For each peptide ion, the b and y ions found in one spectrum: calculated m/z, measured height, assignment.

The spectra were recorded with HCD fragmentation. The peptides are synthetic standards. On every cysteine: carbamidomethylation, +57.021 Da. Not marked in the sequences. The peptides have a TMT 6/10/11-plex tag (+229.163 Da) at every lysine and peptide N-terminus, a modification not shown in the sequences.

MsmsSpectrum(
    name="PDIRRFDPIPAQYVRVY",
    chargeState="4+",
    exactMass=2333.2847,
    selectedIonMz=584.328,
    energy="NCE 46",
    mz=[182.081, 281.150, 289.850, 377.215, 409.566, 434.272, 437.251, 442.250, 507.806, 536.319, 555.334, 565.319, 613.846, 699.382, 734.385, 827.441, 898.478, 995.531, 1205.668],
    intensity=[2, 1, 1, 8, 2, 2, 5, 100, 3, 8, 1, 18, 2, 10, 2, 6, 6, 11, 5],
    assignment=["y1", "y2", "b5³⁺", "b7³⁺", "b8³⁺", "b5²⁺", "y3", "b2", "b6²⁺", "y4", "b3", "b7²⁺", "b8²⁺", "y5", "y12²⁺", "y6", "y7", "y8", "y10"]
)

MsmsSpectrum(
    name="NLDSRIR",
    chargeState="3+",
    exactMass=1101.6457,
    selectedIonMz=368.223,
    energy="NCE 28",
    mz=[175.119, 266.172, 288.203, 344.213, 408.232, 457.297, 572.324],
    intensity=[4, 100, 2, 3, 2, 2, 28],
    assignment=["y1", "y4²⁺", "y2", "b1", "b5²⁺", "b2", "b3"]
)

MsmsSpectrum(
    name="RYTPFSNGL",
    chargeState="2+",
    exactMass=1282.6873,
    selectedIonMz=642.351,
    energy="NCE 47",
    mz=[132.102, 189.123, 374.221, 386.271, 447.755, 491.271, 548.293, 576.804, 650.382, 747.435, 894.503, 981.536, 1095.578],
    intensity=[77, 56, 31, 100, 46, 21, 15, 4, 25, 12, 12, 8, 4],
    assignment=["y1", "y2", "b4²⁺", "b1", "b5²⁺", "b6²⁺", "b7²⁺", "b8²⁺", "b3", "b4", "b5", "b6", "b7"]
)

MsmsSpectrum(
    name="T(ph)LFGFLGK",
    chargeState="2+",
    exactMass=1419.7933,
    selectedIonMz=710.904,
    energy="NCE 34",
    mz=[376.276, 411.184, 433.297, 524.268, 546.381, 693.450, 728.358, 750.471, 875.427, 897.540, 988.511, 1010.624, 1045.532],
    intensity=[26, 76, 93, 15, 53, 30, 10, 100, 11, 83, 8, 74, 3],
    assignment=["y1", "b1", "y2", "b2", "y3", "y4", "b4", "y5", "b5", "y6", "b6", "y7", "b7"]
)

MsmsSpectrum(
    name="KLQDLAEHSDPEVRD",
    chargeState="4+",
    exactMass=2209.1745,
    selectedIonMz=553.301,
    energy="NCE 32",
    mz=[290.146, 294.218, 308.158, 350.760, 389.214, 414.789, 465.278, 472.302, 477.717, 494.289, 518.257, 528.845, 532.631, 542.239, 564.363, 564.982, 607.996, 615.310, 628.884, 634.299, 641.019, 697.414, 730.337, 798.443, 817.369, 954.428],
    intensity=[1, 3, 11, 2, 21, 3, 33, 48, 13, 14, 4, 22, 83, 1, 40, 2, 8, 93, 100, 2, 1, 2, 9, 3, 16, 2],
    assignment=["y2", "b1²⁺", "y5²⁺", "b2²⁺", "y3", "b3²⁺", "b8³⁺", "b4²⁺", "y8²⁺", "b9³⁺", "y4", "b5²⁺", "b10³⁺", "y9²⁺", "b6²⁺", "b11³⁺", "b12³⁺", "y5", "b7²⁺", "y11²⁺", "b13³⁺", "b8²⁺", "y6", "b10²⁺", "y7", "y8"]
)

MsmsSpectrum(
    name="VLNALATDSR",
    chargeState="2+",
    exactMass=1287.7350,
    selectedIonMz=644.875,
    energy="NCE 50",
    mz=[175.119, 262.151, 329.239, 377.178, 442.323, 549.263, 556.366, 627.403, 740.487],
    intensity=[33, 100, 36, 2, 14, 1, 29, 14, 3],
    assignment=["y1", "y2", "b1", "y3", "b2", "y5", "b3", "b4", "b5"]
)

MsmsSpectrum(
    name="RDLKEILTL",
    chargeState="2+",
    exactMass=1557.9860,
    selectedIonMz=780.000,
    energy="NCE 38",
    mz=[132.102, 233.150, 386.271, 486.324, 501.298, 550.845, 607.387, 663.929, 714.453, 945.618, 1058.702, 1100.683, 1173.729],
    intensity=[7, 14, 25, 16, 31, 100, 77, 63, 27, 7, 14, 5, 11],
    assignment=["y1", "y2", "b1", "b4²⁺", "b2", "b5²⁺", "b6²⁺", "b7²⁺", "b8²⁺", "y6", "y7", "b5", "y8"]
)

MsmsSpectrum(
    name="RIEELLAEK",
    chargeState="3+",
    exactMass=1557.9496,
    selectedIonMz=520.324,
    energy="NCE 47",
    mz=[193.639, 250.181, 314.703, 376.276, 379.224, 386.271, 435.766, 492.308, 499.355, 505.318, 527.827, 576.355, 592.348, 628.398, 689.440, 757.441, 802.524, 870.525, 983.609, 1054.646, 1183.688],
    intensity=[22, 3, 59, 70, 100, 18, 30, 14, 3, 49, 5, 73, 2, 15, 17, 40, 3, 15, 5, 2, 2],
    assignment=["b1²⁺", "b2²⁺", "b3²⁺", "y1", "b4²⁺", "b1", "b5²⁺", "b6²⁺", "b2", "y2", "b7²⁺", "y3", "b8²⁺", "b3", "y4", "b4", "y5", "b5", "b6", "b7", "b8"]
)

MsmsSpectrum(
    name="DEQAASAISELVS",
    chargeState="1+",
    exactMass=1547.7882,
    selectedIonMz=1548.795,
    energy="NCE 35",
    mz=[345.197, 474.240, 602.298, 673.335, 744.373, 831.405, 902.442, 1015.526, 1102.558, 1231.600, 1344.684],
    intensity=[50, 56, 83, 96, 88, 100, 81, 44, 15, 15, 5],
    assignment=["b1", "b2", "b3", "b4", "b5", "b6", "b7", "b8", "b9", "b10", "b11"]
)

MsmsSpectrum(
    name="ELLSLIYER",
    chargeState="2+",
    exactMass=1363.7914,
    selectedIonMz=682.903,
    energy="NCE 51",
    mz=[175.119, 304.162, 359.213, 467.225, 472.297, 580.309, 585.381, 672.413, 693.393, 780.425, 785.497, 893.509, 898.581, 1006.593],
    intensity=[100, 6, 90, 7, 76, 5, 64, 70, 2, 5, 10, 2, 2, 3],
    assignment=["y1", "y2", "b1", "y3", "b2", "y4", "b3", "b4", "y5", "y6", "b5", "y7", "b6", "y8"]
)

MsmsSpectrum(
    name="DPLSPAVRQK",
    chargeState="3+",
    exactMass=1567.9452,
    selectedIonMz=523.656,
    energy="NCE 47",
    mz=[330.721, 345.197, 376.276, 380.256, 442.250, 464.301, 504.334, 507.816, 533.316, 555.334, 564.359, 612.885, 642.366, 660.435, 810.456, 909.524, 927.594, 1014.626, 1127.710],
    intensity=[2, 100, 26, 2, 22, 9, 21, 6, 3, 20, 3, 44, 26, 1, 9, 1, 8, 5, 1],
    assignment=["y3²⁺", "b1", "y1", "y4²⁺", "b2", "y6²⁺", "y2", "y7²⁺", "b8²⁺", "b3", "y8²⁺", "y9²⁺", "b4", "y3", "b6", "b7", "y6", "y7", "y8"]
)